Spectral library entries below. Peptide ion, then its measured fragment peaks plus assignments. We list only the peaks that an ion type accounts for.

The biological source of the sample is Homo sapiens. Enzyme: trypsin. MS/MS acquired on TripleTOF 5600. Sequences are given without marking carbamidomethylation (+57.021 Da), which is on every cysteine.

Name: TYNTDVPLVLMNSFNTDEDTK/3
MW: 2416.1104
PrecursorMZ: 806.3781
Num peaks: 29
216.099 31 internal NT
237.125 100 a2
248.163 31 y2
310.213 55 internal VPL
331.123 27 internal NTD
379.154 24 b3
492.232 32 y4
577.231 19 b5-H2O
595.224 36 b5
607.259 40 y5
694.300 36 b6
708.292 40 y6
804.342 22 y7-H2O
822.337 31 y7
886.424 24 b8-H2O
904.446 71 b8
969.409 71 y8
969.455 24 y17^2
985.518 22 b9-H2O
986.488 18 b9-NH3
1003.506 48 b9
1056.464 83 y9
1152.501 24 y10-H2O
1153.446 36 y10-NH3
1170.468 54 y10
1284.514 49 y11-NH3
1301.508 46 y11
1397.614 29 y12-NH3
1414.636 40 y12
Confidence: 99%

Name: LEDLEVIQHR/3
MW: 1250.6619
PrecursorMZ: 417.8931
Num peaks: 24
86.096 70 imm(L/I)
110.071 15 imm(H)
175.117 27 y1
215.139 72 a2
243.133 57 b2
312.179 55 y2
340.146 44 b3-H2O
358.152 75 b3
382.214 13 y6-H2O^2
423.217 12 y3-NH3
440.233 53 y3
447.769 16 y7^2
471.241 13 b4
487.199 15 internal EDLE
496.769 15 y8-NH3^2
505.262 28 y8^2
553.308 65 y4
560.794 13 y9-H2O^2
561.291 25 y9-NH3^2
569.786 20 y9^2
652.381 100 y5
699.352 20 b6
763.419 30 y6-H2O
781.426 32 y6
Confidence: 99%